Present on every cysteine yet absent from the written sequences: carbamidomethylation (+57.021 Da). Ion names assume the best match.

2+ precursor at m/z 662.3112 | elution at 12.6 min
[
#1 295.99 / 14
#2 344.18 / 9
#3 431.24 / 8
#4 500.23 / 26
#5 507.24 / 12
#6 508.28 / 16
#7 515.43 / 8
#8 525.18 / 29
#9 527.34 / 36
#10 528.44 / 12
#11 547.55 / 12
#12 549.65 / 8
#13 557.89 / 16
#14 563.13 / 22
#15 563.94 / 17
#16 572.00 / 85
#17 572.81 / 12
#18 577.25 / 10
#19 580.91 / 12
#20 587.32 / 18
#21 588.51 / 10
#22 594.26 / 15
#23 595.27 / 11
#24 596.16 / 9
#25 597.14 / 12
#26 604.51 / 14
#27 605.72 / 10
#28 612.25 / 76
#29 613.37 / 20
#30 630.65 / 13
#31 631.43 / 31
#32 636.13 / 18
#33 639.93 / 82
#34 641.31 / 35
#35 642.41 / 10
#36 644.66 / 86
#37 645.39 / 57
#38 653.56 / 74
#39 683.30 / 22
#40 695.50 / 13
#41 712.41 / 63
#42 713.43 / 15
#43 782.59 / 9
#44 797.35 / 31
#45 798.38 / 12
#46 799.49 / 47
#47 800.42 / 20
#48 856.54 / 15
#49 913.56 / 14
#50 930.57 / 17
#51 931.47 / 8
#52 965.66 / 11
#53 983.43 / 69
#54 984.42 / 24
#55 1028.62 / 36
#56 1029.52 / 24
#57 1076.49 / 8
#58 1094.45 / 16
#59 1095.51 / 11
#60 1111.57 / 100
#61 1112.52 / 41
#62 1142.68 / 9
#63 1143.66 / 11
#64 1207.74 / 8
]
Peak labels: 525.18 y5, 612.25 y6, 683.30 y7, 797.35 y8, 983.43 y10, 1111.57 y11, 527.34 b5, 641.31 b6, 712.41 b7, 799.49 b8, 856.54 b9, 913.56 b10, 1028.62 b11, 1142.68 b12, 572.00 b12²⁺, 507.24 y5-H2O, 594.26 y6-H2O, 1094.45 y11-NH3, 695.50 b7-NH3, 653.56 precursor-H2O²⁺, 528.44 b5 iso1, 613.37 y6 iso1, 642.41 b6 iso1, 713.43 b7 iso1, 798.38 y8 iso1, 800.42 b8 iso1, 984.42 y10 iso1, 1029.52 b11 iso1, 1095.51 y11-NH3 iso1, 1112.52 y11 iso1
Sequence: IVKGENASGGDNY
Certainty: very strong
Modifications: none | Formula: C55H86N16O22 | Calculated monoisotopic mass: 1322.6103 Da | Mass error: -1.8 ppm | From protein: Deoxyribose-phosphate aldolase (deoC, P39121) | Residues: 211-223 | Protein's organism: Bacillus subtilis | Termini: one end was not made by the enzyme | Residues whose order the peaks leave open: I1-V2, G4-E5

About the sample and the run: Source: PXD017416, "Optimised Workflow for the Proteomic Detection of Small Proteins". Taxonomy: Bacillus subtilis subsp. subtilis str. 168. Experimental condition: strain: 168 trp+; material: cells (intracellular proteins); extract: Arg-C digest; method: LTQ Orbitrap Elite, CID. Fragment ions were generated by CID. Fragment masses are of low resolution, good to about 0.5 m/z.